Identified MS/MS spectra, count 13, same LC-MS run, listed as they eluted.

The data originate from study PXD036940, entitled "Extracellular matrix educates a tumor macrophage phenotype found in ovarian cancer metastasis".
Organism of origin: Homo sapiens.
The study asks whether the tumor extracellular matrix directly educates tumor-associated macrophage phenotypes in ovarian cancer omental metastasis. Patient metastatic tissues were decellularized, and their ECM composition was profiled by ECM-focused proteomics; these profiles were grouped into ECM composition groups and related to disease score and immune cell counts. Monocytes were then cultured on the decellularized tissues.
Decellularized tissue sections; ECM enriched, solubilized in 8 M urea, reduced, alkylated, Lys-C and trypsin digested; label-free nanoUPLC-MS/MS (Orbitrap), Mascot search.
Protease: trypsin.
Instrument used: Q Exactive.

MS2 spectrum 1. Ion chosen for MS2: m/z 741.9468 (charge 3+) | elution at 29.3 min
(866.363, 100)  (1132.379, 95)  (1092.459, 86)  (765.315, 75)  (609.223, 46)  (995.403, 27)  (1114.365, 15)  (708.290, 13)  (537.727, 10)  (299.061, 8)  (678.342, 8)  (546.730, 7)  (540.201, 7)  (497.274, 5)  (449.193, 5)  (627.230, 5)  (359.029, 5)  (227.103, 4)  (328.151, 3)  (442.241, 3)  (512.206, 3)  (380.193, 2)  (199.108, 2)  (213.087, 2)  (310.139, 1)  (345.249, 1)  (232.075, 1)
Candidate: AC(cam)NGHSETC(cam)DPETGVC(cam)NC(cam)R, firm, 99%
Modified residues: carbamidomethylation on C2, carbamidomethylation on C9, carbamidomethylation on C16 and carbamidomethylation on C18
Explained intensity: 94%
Backbone bonds with an ion: 10 of 18
Protein: Laminin subunit gamma-1 (LAMC1, P11047)
Measured neutral mass: 2222.819 Da
Order not shown by the fragments: A1-C2, N3-H5, E7-D10, N17-R19
Ions assigned:
m/z 866.363: y7
m/z 1132.379: b10
m/z 1092.459: y9
m/z 765.315: y6
m/z 609.223: y4
m/z 995.403: y8
m/z 1114.365: b10-H2O
m/z 708.290: y5
m/z 537.727: y9-H2O 2+
m/z 546.730: y9 2+
m/z 540.201: b5
m/z 449.193: y3
m/z 627.230: b6
m/z 227.103: int PE
m/z 328.151: int PET
m/z 512.206: a5
m/z 199.108: int PE-CO
m/z 213.087: int DP
m/z 310.139: int PET-H2O
m/z 232.075: b2

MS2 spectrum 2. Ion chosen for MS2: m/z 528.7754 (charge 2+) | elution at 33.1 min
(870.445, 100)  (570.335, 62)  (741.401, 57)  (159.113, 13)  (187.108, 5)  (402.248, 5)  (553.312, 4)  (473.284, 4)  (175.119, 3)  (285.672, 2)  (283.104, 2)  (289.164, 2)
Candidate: SVEGNPALNR, firm, 99%
Modified residues: none
Explained intensity: 99%
Backbone bonds with an ion: 7 of 9
Protein: Cytoplasmic dynein 1 intermediate chain 2 (DYNC1I2, Q13409)
Measured neutral mass: 1055.536 Da
Order not shown by the fragments: S1-V2, G4-N5
Ions assigned:
m/z 870.445: y8
m/z 570.335: y5
m/z 741.401: y7
m/z 159.113: a2
m/z 187.108: b2
m/z 402.248: y3
m/z 553.312: y5-NH3
m/z 473.284: y4
m/z 175.119: y1
m/z 285.672: y5 2+
m/z 289.164: y2

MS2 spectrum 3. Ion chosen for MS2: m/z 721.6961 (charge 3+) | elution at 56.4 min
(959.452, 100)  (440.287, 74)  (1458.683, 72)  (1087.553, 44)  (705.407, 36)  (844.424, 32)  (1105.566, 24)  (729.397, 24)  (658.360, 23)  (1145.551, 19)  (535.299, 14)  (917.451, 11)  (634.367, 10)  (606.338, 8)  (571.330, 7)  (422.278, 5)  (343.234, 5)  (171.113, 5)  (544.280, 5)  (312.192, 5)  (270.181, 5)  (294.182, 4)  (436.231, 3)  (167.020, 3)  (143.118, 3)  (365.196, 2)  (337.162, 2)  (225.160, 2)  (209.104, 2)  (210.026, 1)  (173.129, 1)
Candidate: VAVVQHAPSESVDN(deam)ASMPPVK, firm, 99%
Modified residues: deamidation on N14
Explained intensity: 92%
Backbone bonds with an ion: 13 of 20
Protein: Collagen alpha-3(VI) chain (COL6A3, P12111)
Measured neutral mass: 2162.066 Da
Order not shown by the fragments: V1-A2, V4-H6, P8-E10, P19-K21
Ions assigned:
m/z 959.452: y9
m/z 440.287: y4
m/z 1458.683: y14
m/z 1087.553: b11-H2O
m/z 705.407: b7
m/z 844.424: y8
m/z 1105.566: b11
m/z 729.397: y7
m/z 658.360: y6
m/z 1145.551: y11
m/z 634.367: b6
m/z 571.330: y5
m/z 422.278: y4-H2O
m/z 343.234: y3
m/z 171.113: b2
m/z 544.280: b11-H2O 2+
m/z 270.181: b3
m/z 294.182: int PPV
m/z 436.231: int VQHA
m/z 143.118: a2
m/z 365.196: int VQH
m/z 337.162: int QHA
m/z 209.104: int HA

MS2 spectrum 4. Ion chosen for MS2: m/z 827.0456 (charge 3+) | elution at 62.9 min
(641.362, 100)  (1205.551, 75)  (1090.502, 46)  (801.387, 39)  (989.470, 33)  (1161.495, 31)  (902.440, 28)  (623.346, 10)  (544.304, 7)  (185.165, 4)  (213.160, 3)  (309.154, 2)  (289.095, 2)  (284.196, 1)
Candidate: IVAGSC(cam)VDC(cam)QALN(deam)TSTC(cam)PPNSVK, good, 90%
Modified residues: carbamidomethylation on C6, carbamidomethylation on C9, deamidation on N13 and carbamidomethylation on C17
Explained intensity: 100%
Backbone bonds with an ion: 10 of 22
Protein: Stabilin-1 (STAB1, Q9NY15)
Measured neutral mass: 2478.115 Da
Order not shown by the fragments: I1-V2, G4-A11, P19-K23
Ions assigned:
m/z 641.362: y6
m/z 1205.551: y11
m/z 1090.502: y10
m/z 801.387: y7
m/z 989.470: y9
m/z 1161.495: b11
m/z 902.440: y8
m/z 623.346: y6-H2O
m/z 544.304: y5
m/z 185.165: a2
m/z 213.160: b2
m/z 309.154: int PPN
m/z 289.095: int C(cam)Q
m/z 284.196: b3

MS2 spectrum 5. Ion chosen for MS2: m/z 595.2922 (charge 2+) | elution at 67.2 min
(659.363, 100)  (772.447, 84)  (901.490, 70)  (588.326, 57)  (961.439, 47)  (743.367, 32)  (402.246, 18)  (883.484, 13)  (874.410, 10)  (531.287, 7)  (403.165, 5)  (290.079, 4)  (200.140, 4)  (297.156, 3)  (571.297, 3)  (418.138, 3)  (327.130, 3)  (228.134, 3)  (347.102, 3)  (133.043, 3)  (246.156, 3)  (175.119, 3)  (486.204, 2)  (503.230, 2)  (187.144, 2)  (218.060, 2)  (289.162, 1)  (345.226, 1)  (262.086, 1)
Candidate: AGC(cam)ELAWGVAR, firm, 99%
Modified residues: carbamidomethylation on C3
Explained intensity: 77%
Backbone bonds with an ion: 8 of 10
Protein: Perilipin-1 (PLIN1, O60240)
Measured neutral mass: 1188.570 Da
Order not shown by the fragments: A1-C3
Ions assigned:
m/z 659.363: y6
m/z 772.447: y7
m/z 901.490: y8
m/z 588.326: y5
m/z 402.246: y4
m/z 883.484: y8-H2O
m/z 403.165: int C(cam)EL
m/z 290.079: int C(cam)E
m/z 571.297: y5-NH3
m/z 418.138: b4
m/z 228.134: int GVA
m/z 347.102: int GC(cam)E
m/z 133.043: immonium C(cam)
m/z 246.156: y2
m/z 175.119: y1
m/z 218.060: int GC(cam)
m/z 345.226: y3
m/z 262.086: int C(cam)E-CO

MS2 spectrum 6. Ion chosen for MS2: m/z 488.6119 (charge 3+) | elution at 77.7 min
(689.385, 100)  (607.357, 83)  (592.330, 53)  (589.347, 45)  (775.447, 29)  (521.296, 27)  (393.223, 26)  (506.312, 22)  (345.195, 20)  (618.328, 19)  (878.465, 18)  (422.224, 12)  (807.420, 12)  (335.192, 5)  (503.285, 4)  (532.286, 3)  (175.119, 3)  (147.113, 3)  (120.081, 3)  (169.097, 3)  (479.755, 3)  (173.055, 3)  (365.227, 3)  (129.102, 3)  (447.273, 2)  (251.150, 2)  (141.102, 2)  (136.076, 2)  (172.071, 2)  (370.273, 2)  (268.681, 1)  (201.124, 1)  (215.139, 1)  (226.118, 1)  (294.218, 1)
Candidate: (carb)-VLHLTPAPAVSSTK, good, 90%
Modified residues: carbamylation on the N-terminus
Explained intensity: 85%
Backbone bonds with an ion: 9 of 13
Protein: Perilipin-1 (PLIN1, O60240)
Measured neutral mass: 1462.814 Da
Order not shown by the fragments: V1-H3, P6-A7, S12-T13
Ions assigned:
m/z 689.385: y7
m/z 607.357: b5
m/z 592.330: y6
m/z 589.347: b5-H2O
m/z 775.447: b7
m/z 521.296: y5
m/z 393.223: b3
m/z 506.312: b4
m/z 345.195: y7 2+
m/z 422.224: y4
m/z 335.192: y3
m/z 503.285: y5-H2O
m/z 147.113: y1
m/z 169.097: int PA
m/z 365.227: a3
m/z 129.102: y1-H2O
m/z 251.150: int LH
m/z 141.102: int PA-CO
m/z 215.139: int LT

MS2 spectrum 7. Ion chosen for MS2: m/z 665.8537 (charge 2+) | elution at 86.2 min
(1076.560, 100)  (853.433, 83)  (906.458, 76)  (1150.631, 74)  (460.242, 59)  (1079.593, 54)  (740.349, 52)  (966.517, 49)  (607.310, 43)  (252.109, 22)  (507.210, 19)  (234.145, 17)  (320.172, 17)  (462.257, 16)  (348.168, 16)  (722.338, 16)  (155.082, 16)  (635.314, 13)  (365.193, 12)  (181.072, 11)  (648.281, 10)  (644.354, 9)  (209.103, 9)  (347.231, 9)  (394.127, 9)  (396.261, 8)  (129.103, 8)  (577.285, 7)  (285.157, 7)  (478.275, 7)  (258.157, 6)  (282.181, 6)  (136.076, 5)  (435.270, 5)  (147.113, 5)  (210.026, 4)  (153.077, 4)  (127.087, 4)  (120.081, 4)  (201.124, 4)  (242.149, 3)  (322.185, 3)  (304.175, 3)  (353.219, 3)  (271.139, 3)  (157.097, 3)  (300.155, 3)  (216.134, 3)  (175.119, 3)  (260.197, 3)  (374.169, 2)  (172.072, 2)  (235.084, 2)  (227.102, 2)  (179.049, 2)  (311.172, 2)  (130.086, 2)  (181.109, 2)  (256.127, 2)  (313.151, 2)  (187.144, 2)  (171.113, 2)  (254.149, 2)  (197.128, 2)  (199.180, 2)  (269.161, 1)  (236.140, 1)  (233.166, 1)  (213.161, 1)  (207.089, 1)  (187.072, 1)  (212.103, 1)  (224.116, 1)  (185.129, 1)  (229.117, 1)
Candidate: (carb)-HALIIYDDLSK, good, 90%
Modified residues: carbamylation on the N-terminus
Explained intensity: 51%
Backbone bonds with an ion: 10 of 10
Protein: ATP synthase F(1) complex subunit alpha, mitochondrial (ATP5F1A, P25705)
Measured neutral mass: 1329.693 Da
Order not shown by the fragments: none
Ions assigned:
m/z 853.433: y7
m/z 1150.631: y10
m/z 1079.593: y9
m/z 740.349: y6
m/z 966.517: y8
m/z 252.109: b2
m/z 507.210: int IYDD
m/z 234.145: y2
m/z 462.257: y4
m/z 722.338: y6-H2O
m/z 365.193: b3
m/z 181.072: b1
m/z 347.231: y3
m/z 394.127: int YDD
m/z 129.103: y1-H2O
m/z 577.285: y5
m/z 478.275: b4
m/z 136.076: immonium Y
m/z 147.113: y1
m/z 153.077: a1
m/z 201.124: int LS
m/z 216.134: y2-H2O
m/z 130.086: y1-NH3
m/z 224.116: a2
m/z 185.129: int AL
m/z 229.117: int DL

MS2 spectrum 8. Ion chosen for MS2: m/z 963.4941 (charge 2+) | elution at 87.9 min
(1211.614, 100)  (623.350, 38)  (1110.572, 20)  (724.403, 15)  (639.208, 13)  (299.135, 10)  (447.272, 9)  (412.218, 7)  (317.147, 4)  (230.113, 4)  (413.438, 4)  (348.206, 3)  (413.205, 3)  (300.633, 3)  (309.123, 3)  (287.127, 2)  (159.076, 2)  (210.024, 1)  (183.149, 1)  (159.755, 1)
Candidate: TGASIDAVTESGLTPLHVAS, good, 90%
Modified residues: none
Explained intensity: 86%
Backbone bonds with an ion: 7 of 19
Protein: Ankyrin-1 (ANK1, P16157)
Measured neutral mass: 1924.974 Da
Order not shown by the fragments: T1-G2, I5-V8, E10-L13, P15-S20
Ions assigned:
m/z 1211.614: y12
m/z 623.350: y6
m/z 1110.572: y11
m/z 724.403: y7
m/z 299.135: b4-H2O
m/z 447.272: int PLHV
m/z 412.218: b5-H2O
m/z 317.147: b4
m/z 230.113: b3
m/z 159.076: b2

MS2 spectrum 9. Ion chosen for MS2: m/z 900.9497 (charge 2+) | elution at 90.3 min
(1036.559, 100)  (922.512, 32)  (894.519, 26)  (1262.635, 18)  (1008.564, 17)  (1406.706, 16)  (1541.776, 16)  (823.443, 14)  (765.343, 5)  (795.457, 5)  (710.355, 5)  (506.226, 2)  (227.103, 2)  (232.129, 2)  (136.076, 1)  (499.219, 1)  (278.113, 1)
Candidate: RVYGSFLVNPESGYNV, good, 90%
Modified residues: none
Explained intensity: 91%
Backbone bonds with an ion: 7 of 15
Protein: Actin-related protein 2/3 complex subunit 2 (ARPC2, O15144)
Measured neutral mass: 1799.885 Da
Order not shown by the fragments: R1-F6, P10-E11, S12-G13, N15-V16
Ions assigned:
m/z 1036.559: b9
m/z 922.512: b8
m/z 894.519: a8
m/z 1262.635: b11
m/z 1008.564: a9
m/z 1406.706: b13
m/z 823.443: b7
m/z 765.343: y7
m/z 710.355: b6
m/z 227.103: int PE
m/z 232.129: y2
m/z 136.076: immonium Y
m/z 278.113: int YN

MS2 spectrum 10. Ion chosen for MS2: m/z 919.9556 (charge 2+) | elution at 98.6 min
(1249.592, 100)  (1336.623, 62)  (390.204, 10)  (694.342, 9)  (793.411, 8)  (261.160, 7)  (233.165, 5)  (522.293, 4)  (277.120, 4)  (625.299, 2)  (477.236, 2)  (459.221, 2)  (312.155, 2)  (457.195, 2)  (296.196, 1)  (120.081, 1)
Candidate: IFEISPTEEVGDFEVK, good, 90%
Modified residues: none
Explained intensity: 98%
Backbone bonds with an ion: 7 of 15
Protein: Ras GTPase-activating-like protein IQGAP1 (IQGAP1, P46940)
Measured neutral mass: 1837.897 Da
Order not shown by the fragments: I1-F2, P6-E9, G11-D12, F13-K16
Ions assigned:
m/z 1249.592: y11
m/z 1336.623: y12
m/z 390.204: b3
m/z 694.342: y6
m/z 793.411: y7
m/z 261.160: b2
m/z 233.165: a2
m/z 522.293: y4
m/z 277.120: int FE
m/z 625.299: y11 2+
m/z 477.236: int FEIS
m/z 457.195: int PTEE
m/z 120.081: immonium F

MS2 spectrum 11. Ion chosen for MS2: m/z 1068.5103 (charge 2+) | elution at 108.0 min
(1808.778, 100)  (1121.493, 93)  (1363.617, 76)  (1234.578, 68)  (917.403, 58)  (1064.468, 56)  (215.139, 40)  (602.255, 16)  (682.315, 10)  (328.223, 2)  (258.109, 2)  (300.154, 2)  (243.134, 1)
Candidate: TFSHELSDFGLESTAGEIPV, good, 90%
Modified residues: none
Explained intensity: 100%
Backbone bonds with an ion: 8 of 19
Protein: Protein disulfide-isomerase A3 (PDIA3, P30101)
Measured neutral mass: 2135.006 Da
Order not shown by the fragments: T1-E5, L6-D8, S13-E17, P19-V20
Ions assigned:
m/z 1808.778: b17
m/z 1121.493: b10
m/z 1363.617: b12
m/z 1234.578: b11
m/z 917.403: b8
m/z 1064.468: b9
m/z 215.139: y2
m/z 602.255: b5
m/z 682.315: b12 2+
m/z 328.223: y3
m/z 258.109: int AGE
m/z 300.154: int GLE
m/z 243.134: int EL

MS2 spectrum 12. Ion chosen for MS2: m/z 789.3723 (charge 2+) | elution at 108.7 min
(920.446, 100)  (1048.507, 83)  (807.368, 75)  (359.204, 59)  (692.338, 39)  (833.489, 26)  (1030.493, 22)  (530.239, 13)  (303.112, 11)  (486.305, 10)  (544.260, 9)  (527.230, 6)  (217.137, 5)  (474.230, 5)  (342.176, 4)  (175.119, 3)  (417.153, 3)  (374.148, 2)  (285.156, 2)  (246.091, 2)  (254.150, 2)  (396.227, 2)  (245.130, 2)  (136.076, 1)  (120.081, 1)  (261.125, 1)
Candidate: (carb)-AMGNLQIDFADPSR, good, 90%
Modified residues: carbamylation on the N-terminus
Explained intensity: 87%
Backbone bonds with an ion: 10 of 13
Protein: Guanine nucleotide-binding protein G(i) subunit alpha-2 (GNAI2, P04899)
Measured neutral mass: 1576.730 Da
Order not shown by the fragments: A1-M2, F9-A10, P12-S13
Ions assigned:
m/z 920.446: y8
m/z 1048.507: y9
m/z 807.368: y7
m/z 359.204: y3
m/z 692.338: y6
m/z 1030.493: y9-H2O
m/z 530.239: b5
m/z 303.112: b3
m/z 474.230: y4
m/z 342.176: y3-NH3
m/z 175.119: y1
m/z 417.153: b4
m/z 285.156: int GNL
m/z 246.091: b2
m/z 120.081: immonium F

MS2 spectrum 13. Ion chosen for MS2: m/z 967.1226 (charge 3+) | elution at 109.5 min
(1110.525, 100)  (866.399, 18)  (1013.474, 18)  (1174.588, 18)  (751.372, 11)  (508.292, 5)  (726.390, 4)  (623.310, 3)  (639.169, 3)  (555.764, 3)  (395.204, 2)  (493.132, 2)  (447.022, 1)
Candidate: LASVFHATAFELDTDGNPFDQDIYGR, good, 90%
Modified residues: none
Explained intensity: 97%
Backbone bonds with an ion: 9 of 25
Protein: Serpin H1 (SERPINH1, P50454)
Measured neutral mass: 2898.346 Da
Order not shown by the fragments: L1-A7, T8-E11, L12-N17, Y24-R26
Ions assigned:
m/z 1110.525: y9
m/z 866.399: y7
m/z 1013.474: y8
m/z 1174.588: b11
m/z 751.372: y6
m/z 508.292: y4
m/z 726.390: b7
m/z 623.310: y5
m/z 555.764: y9 2+
m/z 395.204: y3